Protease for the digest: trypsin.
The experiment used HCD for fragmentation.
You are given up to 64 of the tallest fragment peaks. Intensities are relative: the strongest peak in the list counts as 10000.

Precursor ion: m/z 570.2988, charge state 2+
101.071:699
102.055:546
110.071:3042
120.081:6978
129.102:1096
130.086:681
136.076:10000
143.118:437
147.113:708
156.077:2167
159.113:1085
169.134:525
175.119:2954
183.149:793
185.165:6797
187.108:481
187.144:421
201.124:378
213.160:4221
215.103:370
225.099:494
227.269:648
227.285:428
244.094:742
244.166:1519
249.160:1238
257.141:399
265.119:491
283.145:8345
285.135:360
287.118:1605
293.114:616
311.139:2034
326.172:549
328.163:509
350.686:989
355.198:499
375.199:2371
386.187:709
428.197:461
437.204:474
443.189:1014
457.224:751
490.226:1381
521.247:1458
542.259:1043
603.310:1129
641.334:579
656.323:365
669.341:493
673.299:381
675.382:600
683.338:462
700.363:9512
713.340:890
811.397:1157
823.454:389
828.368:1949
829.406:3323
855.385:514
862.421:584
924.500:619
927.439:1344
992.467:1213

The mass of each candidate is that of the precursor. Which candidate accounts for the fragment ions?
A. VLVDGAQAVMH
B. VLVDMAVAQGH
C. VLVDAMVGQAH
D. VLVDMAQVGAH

A - VLVDGAQAVMH.

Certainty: 0.99
Peak annotations: Q immonium at 101.071; H immonium at 110.071; y1 at 156.077; a2 at 185.165; b2 at 213.160; DGA internal at 244.094; y2 at 287.118; GAQA internal at 328.163; y3 at 386.187; y4 at 457.224; y6 at 656.323; y7 at 713.340; y8 at 828.368; y9 at 927.439